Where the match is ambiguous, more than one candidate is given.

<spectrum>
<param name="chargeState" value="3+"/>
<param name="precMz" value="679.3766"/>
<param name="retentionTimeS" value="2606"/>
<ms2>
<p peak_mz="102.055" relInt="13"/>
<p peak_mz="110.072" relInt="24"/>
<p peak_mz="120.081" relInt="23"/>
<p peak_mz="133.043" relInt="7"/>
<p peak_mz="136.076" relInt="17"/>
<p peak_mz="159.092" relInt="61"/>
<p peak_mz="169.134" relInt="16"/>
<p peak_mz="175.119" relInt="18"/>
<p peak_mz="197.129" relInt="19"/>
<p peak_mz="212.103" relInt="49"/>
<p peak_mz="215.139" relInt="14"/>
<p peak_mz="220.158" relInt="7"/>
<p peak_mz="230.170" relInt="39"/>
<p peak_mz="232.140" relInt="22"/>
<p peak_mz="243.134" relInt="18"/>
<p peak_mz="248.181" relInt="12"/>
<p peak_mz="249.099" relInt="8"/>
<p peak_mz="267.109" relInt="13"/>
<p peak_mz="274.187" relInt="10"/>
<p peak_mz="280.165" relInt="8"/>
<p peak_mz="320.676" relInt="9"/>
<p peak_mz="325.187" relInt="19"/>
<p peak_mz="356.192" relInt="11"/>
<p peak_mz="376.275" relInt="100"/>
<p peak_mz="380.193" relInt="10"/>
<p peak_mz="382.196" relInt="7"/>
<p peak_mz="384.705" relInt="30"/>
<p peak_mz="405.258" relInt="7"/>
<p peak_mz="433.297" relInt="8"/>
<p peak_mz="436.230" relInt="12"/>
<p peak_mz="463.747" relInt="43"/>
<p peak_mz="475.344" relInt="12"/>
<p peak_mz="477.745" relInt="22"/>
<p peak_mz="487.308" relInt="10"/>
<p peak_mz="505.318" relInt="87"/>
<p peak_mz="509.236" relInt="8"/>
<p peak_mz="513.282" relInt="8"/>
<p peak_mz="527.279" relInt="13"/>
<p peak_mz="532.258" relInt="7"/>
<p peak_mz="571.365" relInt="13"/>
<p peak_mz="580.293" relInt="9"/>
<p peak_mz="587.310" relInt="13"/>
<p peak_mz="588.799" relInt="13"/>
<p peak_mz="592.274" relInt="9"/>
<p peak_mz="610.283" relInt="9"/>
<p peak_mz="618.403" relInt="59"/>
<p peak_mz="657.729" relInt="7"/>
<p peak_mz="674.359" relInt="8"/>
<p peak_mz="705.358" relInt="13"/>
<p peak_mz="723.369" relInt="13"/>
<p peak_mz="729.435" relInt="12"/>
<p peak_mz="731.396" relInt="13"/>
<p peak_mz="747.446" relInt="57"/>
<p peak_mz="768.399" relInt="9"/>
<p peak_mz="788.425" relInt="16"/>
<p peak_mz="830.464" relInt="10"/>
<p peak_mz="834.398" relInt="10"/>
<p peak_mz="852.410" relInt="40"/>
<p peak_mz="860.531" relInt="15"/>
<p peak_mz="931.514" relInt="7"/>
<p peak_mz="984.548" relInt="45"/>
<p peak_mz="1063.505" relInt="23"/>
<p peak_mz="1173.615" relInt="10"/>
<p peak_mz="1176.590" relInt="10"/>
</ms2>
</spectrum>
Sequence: EHLETIEPNLLELEK[TMT6plex], probability 99%
Modified residues: a TMT 6/10/11-plex tag on K15
Mass error: +1.9 ppm
Intensity explained: 57%
From protein: Chemotaxis protein CheA (E8L03_05850, A0ABX6ND03)
Protein's organism: Oceanidesulfovibrio marinus
Order not fixed by the main ion series: E1-H2, P8-N9
Interpreted peaks:
376.275 y1
505.318 y2
618.403 y3
747.446 y4
860.531 y5
487.308 y6++
267.109 b2
380.193 b3
509.236 b4
610.283 b5
723.369 b6
852.410 b7
1063.505 b9
532.258 b9++
1176.590 b10
588.799 b10++
729.435 y4-H2O
249.099 b2-H2O
592.274 b5-H2O
705.358 b6-H2O
834.398 b7-H2O
102.055 a1
197.129 int TI-H2O
212.103 int PN
215.139 int TI
243.134 int LE
325.187 int PNL
110.072 immonium H
230.170 tag ion

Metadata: This sample is of Oceanidesulfovibrio marinus origin. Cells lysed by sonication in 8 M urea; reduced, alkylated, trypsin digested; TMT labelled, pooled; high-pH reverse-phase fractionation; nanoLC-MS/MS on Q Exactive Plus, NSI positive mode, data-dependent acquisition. Recorded for this sample: run type: fraction series; strain: CS1; material: cells. Enzyme: trypsin. Instrument: Q Exactive Plus (fragmentation by HCD).